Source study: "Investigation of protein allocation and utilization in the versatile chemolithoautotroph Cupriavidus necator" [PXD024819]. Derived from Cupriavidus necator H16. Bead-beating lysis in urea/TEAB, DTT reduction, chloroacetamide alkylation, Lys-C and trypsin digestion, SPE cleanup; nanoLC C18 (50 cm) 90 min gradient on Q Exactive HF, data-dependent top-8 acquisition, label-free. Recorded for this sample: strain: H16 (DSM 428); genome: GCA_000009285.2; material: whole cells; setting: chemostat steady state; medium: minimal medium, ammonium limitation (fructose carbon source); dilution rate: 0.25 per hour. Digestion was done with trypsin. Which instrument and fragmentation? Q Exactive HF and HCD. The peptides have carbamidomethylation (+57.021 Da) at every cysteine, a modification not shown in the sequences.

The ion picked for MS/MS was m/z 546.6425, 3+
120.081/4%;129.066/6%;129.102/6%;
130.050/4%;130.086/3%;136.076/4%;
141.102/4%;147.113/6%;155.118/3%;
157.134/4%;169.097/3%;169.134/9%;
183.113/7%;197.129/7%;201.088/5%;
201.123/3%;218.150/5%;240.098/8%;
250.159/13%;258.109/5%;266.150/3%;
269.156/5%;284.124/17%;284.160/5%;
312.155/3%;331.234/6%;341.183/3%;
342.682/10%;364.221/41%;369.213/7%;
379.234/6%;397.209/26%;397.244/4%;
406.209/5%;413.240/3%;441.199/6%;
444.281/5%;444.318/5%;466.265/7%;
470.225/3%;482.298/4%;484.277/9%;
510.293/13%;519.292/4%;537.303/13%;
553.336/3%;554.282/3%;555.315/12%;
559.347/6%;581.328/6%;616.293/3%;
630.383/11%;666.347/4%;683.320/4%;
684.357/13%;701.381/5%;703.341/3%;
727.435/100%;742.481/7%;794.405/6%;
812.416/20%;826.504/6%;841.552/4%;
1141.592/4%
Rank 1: PVSLSAEQVPADLIAK [near certain, 99%]
Modifications: none | Molecular formula: C73H124N18O24 | Cleavages seen: 14 of 15 | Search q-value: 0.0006 | From protein: Elongation factor Ts (tsf, Q0KA17) | Location: 184-199 | Neutral mass: 1636.906 Da
What each peak is: {"129.102": "y1-H2O", "130.086": "y1-NH3", "141.102": "int(PA-CO)", "147.113": "y1", "169.097": "int(PA)", "169.134": "a2", "197.129": "b2", "201.088": "int(AE)", "201.123": "y2-NH3", "218.150": "y2", "240.098": "int(EQ-H2O)", "258.109": "int(EQ)", "266.150": "b3-H2O", "284.124": "int(PAD)", "284.160": "b3", "331.234": "y3", "364.221": "y7++", "379.234": "b4-H2O", "397.209": "int(PADL)", "397.244": "b4", "413.240": "int(ADLI)", "444.318": "y4", "466.265": "b5-H2O", "484.277": "b5", "510.293": "int(PADLI)", "537.303": "b6-H2O", "555.315": "b6", "559.347": "y5", "581.328": "int(PADLIA)", "630.383": "y6", "666.347": "b7-H2O", "684.357": "b7", "727.435": "y7", "794.405": "b8-H2O", "812.416": "b8", "826.504": "y8"}